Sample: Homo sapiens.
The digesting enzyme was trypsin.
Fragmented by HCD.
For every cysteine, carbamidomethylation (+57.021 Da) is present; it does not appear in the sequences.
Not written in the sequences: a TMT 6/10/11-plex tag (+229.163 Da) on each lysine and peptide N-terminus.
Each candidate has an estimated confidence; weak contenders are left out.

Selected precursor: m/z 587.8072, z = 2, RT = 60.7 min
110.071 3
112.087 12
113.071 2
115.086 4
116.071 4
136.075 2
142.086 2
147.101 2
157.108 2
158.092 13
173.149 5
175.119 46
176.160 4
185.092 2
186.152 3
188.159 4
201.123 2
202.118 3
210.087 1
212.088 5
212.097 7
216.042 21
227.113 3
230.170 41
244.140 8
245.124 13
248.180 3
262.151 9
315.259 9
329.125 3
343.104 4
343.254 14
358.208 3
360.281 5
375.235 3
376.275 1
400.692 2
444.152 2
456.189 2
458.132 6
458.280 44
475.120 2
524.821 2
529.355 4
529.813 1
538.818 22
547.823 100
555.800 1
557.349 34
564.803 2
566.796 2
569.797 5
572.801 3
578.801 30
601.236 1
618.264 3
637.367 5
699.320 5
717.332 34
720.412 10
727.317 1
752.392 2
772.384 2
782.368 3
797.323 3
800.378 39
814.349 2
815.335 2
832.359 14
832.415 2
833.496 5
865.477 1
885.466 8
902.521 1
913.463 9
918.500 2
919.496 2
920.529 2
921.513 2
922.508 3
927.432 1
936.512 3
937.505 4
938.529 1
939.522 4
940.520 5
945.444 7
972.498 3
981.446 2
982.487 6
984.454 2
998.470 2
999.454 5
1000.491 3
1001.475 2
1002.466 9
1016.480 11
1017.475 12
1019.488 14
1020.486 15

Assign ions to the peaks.
* 112.087 = imm. R-17
* 136.075 = imm. Y
* 157.108 = y1-18
* 158.092 = y1-17
* 175.119 = y1
* 201.123 = int. IS
* 216.042 = imm. Y(ph)
* 230.170 = intact tag
* 244.140 = y2-18
* 245.124 = y2-17
* 262.151 = y2
* 315.259 = a1
* 343.104 = int. VY(ph)
* 343.254 = b1
* 358.208 = y3-17
* 375.235 = y3
* 444.152 = int. Y(ph)IS
* 456.189 = int. VY(ph)I
* 458.132 = int. DVY(ph)
* 458.280 = b2
* 529.355 = a3
* 538.818 = precursor-98^2+
* 557.349 = b3
* 578.801 = precursor-18^2+
* 601.236 = y4-17
* 618.264 = y4
* 699.320 = y5-18
* 717.332 = y5
* 772.384 = a4
* 782.368 = b4-18
* 800.378 = b4
* 814.349 = y6-18
* 815.335 = y6-17
* 832.359 = y6
* 885.466 = a5
* 913.463 = b5
* 972.498 = a6
* 982.487 = b6-18
* 1000.491 = b6

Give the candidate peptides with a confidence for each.
LDVY(ph)ISR (99%)

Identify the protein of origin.
Isoform 2 of Palladin (PALLD, Q8WX93-2), residues 1099 to 1105 (shared; other genes: 1).